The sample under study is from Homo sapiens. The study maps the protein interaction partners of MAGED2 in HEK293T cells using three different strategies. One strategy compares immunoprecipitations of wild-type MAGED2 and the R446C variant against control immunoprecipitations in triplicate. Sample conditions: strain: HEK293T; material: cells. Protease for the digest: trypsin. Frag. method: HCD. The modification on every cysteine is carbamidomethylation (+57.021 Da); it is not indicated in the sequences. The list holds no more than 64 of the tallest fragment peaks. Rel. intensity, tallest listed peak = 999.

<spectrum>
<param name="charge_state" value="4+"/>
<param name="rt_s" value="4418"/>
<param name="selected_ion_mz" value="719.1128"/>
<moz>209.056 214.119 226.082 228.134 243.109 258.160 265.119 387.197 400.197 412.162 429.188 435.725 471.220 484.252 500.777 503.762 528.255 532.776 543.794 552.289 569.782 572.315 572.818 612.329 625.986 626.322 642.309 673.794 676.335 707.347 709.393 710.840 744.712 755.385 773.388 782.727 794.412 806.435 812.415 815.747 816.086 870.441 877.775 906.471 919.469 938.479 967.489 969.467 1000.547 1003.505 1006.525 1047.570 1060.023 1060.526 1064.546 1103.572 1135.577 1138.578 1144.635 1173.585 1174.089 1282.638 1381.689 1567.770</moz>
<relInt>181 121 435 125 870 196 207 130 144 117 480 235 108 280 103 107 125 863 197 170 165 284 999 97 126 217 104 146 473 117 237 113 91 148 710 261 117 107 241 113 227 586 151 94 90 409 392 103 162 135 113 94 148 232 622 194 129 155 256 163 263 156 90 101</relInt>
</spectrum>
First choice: NQWVNLNEPEEEKKAPPPPPTSM[Oxidation]PK (near certain, 99%)
Calculated monoisotopic mass: 2872.4065 Da; Bonds covered: 12 of 24
Assignments:
- b2, 243.109
- y10^2, 532.776
- y7, 773.388
- y10, 1064.546
- y8, 870.441
- b3, 429.188
- y6, 676.335
- b2-NH3, 226.082
- y17^2, 938.479
- y9, 967.489
- y9^2, 484.252
- y21^2 13C, 1174.089
- y21^3, 782.727
- y7-CH4SO, 709.393
- y8^2, 435.725
- y19^2 13C, 1060.526
- y22^3 13C, 816.086
- y17^3 13C, 626.322
- y21^2, 1173.585
- y10-CH4SO, 1000.547
- y23^3, 877.775
- b6, 755.385
- y19^2, 1060.023
- internal WVN, 400.197
- y7^2, 387.197
- y11, 1135.577
- y17^3, 625.986
- internal NL, 228.134
- b4, 528.255
- internal VN, 214.119
- b3-NH3, 412.162
- y22^3, 815.747
- internal NLNE, 471.220
- y8-CH4SO, 806.435
- y10-CH4SO^2, 500.777
- y20^3, 744.712